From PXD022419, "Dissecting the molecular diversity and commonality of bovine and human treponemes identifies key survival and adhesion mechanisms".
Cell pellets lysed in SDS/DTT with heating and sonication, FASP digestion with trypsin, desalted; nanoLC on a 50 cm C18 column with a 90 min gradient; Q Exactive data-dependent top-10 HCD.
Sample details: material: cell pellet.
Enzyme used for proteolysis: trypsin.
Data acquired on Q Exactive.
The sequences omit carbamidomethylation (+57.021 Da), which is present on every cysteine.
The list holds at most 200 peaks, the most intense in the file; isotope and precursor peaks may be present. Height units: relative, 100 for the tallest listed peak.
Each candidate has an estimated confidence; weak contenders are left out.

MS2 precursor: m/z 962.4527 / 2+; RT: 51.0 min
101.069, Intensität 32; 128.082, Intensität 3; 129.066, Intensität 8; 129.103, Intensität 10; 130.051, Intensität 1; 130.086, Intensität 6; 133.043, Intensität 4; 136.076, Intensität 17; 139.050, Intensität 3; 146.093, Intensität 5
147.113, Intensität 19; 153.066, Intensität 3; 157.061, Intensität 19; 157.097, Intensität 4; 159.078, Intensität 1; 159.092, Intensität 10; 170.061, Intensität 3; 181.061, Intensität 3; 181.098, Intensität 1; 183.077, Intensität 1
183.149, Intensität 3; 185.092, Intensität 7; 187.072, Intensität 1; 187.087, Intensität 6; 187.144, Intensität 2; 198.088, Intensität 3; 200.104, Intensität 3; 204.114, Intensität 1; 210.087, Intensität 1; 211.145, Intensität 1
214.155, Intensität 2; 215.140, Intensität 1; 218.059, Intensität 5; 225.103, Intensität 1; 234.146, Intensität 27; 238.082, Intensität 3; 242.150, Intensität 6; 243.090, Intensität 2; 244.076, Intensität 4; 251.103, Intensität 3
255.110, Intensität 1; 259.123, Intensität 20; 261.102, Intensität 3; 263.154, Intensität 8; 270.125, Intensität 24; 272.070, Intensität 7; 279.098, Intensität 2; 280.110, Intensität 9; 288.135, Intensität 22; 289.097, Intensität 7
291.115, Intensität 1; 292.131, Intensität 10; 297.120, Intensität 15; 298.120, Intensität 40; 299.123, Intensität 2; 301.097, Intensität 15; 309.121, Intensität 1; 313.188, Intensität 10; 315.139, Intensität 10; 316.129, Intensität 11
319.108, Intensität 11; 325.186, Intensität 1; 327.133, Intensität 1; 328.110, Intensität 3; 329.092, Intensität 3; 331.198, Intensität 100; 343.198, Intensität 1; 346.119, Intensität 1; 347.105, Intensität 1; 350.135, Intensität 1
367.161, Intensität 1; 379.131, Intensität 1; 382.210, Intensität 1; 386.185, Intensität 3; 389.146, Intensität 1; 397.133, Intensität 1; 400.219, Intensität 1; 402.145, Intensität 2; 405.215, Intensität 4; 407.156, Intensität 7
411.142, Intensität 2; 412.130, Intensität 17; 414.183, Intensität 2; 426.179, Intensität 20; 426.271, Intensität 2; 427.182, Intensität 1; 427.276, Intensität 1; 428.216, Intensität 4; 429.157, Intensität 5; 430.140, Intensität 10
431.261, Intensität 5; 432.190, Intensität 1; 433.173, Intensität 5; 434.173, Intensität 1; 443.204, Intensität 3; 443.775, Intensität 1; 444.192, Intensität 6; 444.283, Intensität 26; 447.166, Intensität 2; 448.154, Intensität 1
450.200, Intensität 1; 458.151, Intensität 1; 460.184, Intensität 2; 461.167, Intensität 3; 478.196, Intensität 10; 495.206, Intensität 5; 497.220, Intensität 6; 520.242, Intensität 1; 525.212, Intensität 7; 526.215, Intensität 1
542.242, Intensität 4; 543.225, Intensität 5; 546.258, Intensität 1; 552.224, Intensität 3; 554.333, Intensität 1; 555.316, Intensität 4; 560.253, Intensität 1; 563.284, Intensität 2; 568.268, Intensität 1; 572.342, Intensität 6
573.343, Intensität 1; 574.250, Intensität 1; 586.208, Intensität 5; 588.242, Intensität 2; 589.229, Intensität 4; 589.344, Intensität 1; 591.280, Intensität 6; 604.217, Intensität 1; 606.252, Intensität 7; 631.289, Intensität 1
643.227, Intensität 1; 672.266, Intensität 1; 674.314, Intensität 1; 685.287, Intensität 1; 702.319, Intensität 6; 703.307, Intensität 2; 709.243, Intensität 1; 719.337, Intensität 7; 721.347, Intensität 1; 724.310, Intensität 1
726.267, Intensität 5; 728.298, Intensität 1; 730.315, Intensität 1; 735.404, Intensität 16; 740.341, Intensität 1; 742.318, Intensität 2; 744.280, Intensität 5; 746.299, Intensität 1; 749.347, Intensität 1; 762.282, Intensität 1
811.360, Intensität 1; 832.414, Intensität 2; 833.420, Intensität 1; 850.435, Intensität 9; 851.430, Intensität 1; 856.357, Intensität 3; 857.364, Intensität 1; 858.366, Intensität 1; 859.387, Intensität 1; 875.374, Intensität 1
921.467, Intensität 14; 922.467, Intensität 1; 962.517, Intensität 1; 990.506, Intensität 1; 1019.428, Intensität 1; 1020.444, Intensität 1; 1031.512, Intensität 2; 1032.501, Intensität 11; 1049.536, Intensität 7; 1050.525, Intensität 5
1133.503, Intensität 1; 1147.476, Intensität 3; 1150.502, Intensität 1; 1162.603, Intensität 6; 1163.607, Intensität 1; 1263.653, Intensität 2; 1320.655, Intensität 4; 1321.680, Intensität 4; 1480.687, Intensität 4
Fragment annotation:
129.10,y1-18
130.09,y1-17
133.04,imm C(cam)
136.08,imm Y
147.11,y1
157.10,int. PS-28
159.08,int. GT
159.09,imm W
183.15,int. LP-28
185.09,int. PS
187.07,int. AD
187.14,int. TI-28
200.10,int. QA
211.15,int. LP
214.16,int. IQ-28
215.14,int. TI
218.06,int. CG
234.15,y2
242.15,int. IQ
251.10,int. DY-28
261.10,int. QC-28
279.10,int. DY
288.14,a2
289.10,int. QC
292.13,int. YQ
298.12,b2-18
299.12,b2-18 isotope
301.10,int. CGT-18
313.19,y3-18
316.13,b2
319.11,int. CGT
325.19,int. TIQ-18
331.20,y3
343.20,int. TIQ
346.12,int. QCG
350.14,int. ADY
400.22,int. GTIQ
405.22,int. YQL
407.16,int. DYQ
426.18,b3-18
426.27,y4-18
427.18,b3-18 isotope
427.28,y4-18 isotope
428.22,int. IQAD
432.19,int. CGTI
444.19,b3
444.28,y4
447.17,int. QCGT
478.20,int. QADY
520.24,int. DYQL
554.33,y5-18
555.32,y5-17
572.34,y5
573.34,y5 isotope
586.21,b4-18
604.22,b4
643.23,b5-18
735.40,y6
744.28,b6-18
762.28,b6
832.41,y7-18
833.42,y7-18 isotope
850.44,y7
851.43,y7 isotope
875.37,b7
921.47,y8
922.47,y8 isotope
1031.51,y9-18
1032.50,y9-17
1049.54,y9
1162.60,y10
1163.61,y10 isotope
1263.65,y11
Plausible peptides: {"EWQCGTIQADYQLPSK": "very strong"}
Formula: C84H126N22O28S | Explained intensity: 58% | Backbone bonds with an ion: 14 of 15 | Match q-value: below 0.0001 | Protein: Threonine--tRNA ligase (thrS, A0AA87NLQ4)